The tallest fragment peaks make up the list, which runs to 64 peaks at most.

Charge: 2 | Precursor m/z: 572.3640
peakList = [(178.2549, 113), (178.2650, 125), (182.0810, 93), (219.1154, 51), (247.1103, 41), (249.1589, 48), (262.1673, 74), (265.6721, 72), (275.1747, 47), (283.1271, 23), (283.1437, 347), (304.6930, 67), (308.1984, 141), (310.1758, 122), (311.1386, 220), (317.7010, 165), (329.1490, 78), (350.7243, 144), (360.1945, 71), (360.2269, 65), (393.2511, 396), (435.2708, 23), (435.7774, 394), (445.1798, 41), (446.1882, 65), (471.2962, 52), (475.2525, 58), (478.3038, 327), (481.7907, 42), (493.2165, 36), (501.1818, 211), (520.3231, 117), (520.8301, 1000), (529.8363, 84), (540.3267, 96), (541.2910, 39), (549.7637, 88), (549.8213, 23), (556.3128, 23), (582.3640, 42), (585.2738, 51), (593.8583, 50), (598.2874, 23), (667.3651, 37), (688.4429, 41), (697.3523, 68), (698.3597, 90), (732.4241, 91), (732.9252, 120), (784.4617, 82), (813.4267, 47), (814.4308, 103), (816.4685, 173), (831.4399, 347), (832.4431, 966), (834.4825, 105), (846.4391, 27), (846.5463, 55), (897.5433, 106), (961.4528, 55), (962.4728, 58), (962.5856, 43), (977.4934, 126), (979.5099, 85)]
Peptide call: unknown
Precursor neutral mass: 1142.713 Da

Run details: The origin of the sample is Homo sapiens. No protease step here; the peptides were measured undigested. Instrument used: Orbitrap Fusion Lumos. Fragmentation used: CID.